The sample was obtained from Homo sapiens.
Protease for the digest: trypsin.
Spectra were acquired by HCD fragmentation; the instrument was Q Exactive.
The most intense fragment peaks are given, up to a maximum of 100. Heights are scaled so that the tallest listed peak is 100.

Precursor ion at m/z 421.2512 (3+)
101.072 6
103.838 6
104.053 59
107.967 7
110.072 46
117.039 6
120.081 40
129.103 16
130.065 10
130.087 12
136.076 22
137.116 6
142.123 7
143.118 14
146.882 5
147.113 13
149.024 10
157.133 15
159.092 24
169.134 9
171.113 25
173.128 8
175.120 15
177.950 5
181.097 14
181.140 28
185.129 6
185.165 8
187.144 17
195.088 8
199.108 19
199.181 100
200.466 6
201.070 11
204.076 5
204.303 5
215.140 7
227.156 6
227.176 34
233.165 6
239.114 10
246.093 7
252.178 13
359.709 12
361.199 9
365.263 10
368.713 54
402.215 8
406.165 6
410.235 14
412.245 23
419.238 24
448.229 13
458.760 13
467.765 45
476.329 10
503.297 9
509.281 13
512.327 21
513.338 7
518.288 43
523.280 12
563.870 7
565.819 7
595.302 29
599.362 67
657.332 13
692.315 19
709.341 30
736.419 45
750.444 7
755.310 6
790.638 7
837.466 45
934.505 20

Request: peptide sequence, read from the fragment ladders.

The precursor's neutral mass is 1260.732 Da, given m/z 421.2512 and charge 3+.

Take water plus a proton (19.018) as the start and read the y series from the C-terminus:
y1 181.140: +162.122 = R(+6.02)
y2 252.178: +71.038 = A
y3 365.263: +113.085 = L/I
y4 512.327: +147.064 = F
y5 599.362: +87.035 = S
y6 736.419: +137.057 = H
y7 837.466: +101.047 = T
Last y ion to whole peptide (MH+): 424.27 = an unassigned stretch

These steps get as far as {424.27}THSFLAR[Label:13C(6)], leaving the gaps open. Each L may be isoleucine.

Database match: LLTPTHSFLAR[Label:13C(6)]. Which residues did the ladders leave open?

Gap 424.27 -> LLTP (424.269)
Its calculated mass is 1260.729 Da, and the precursor gives 1260.732.

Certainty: high
Peaks accounted for: 110.072 imm. H | 120.081 imm. F | 157.133 internal-LA-CO | 171.113 internal-TP-CO | 181.097 internal-TP-H2O | 181.140 y1 | 185.129 internal-LA | 187.144 internal-LT-CO | 199.108 internal-TP | 199.181 a2 | 215.140 internal-LT | 227.176 b2 | 239.114 internal-TH | 252.178 y2 | 359.709 y6-H2O^2 | 365.263 y3 | 368.713 y6^2 | 410.235 y7-H2O^2 | 419.238 y7^2 | 458.760 y8-H2O^2 | 467.765 y8^2 | 509.281 y9-H2O^2 | 512.327 y4 | 518.288 y9^2 | 565.819 y10-H2O^2 | 599.362 y5 | 736.419 y6 | 837.466 y7